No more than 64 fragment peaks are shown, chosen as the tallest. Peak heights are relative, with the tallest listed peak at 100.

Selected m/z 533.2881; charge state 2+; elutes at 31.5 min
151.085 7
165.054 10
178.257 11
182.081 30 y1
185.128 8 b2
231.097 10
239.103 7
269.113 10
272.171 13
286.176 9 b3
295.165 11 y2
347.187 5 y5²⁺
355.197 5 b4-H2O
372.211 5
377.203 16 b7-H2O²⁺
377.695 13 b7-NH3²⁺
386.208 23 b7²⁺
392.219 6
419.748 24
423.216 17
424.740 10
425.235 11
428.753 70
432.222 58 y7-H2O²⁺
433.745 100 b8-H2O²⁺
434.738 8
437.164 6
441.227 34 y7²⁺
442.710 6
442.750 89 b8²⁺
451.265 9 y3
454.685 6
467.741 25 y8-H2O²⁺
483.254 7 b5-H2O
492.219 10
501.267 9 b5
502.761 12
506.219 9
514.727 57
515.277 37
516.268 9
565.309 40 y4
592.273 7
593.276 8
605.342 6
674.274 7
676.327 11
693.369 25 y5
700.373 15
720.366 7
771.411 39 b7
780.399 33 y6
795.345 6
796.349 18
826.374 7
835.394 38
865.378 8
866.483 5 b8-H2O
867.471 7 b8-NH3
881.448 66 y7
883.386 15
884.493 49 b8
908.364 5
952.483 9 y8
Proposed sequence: IATSQNRIY
Match probability: 0.99
Mods: none | Mass error: +0.2 ppm | Matched intensity: 58% | Bonds covered: 8 of 8 | From protein: Prohibitin-2 (PHB2, Q99623) | Taxon: Homo sapiens | Neutral mass: 1064.562 Da | Residues the ladder does not order: none
Likely co-fragmented peptide: TEDDGRPIY (2+), giving 231.097 b2, 392.219 y3, 605.342 y5, 674.274 b6, 720.366 y6, 835.394 y7

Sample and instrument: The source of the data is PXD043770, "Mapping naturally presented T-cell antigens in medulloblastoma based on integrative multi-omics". Sample organism: Homo sapiens. The sample: material: brain tumor tissue; clinical group: medulloblastoma; extract: HLA class I immunoprecipitation (W6/32). No digest: the peptides were measured without adding a protease. Which instrument and fragmentation? Orbitrap Fusion Lumos and CID.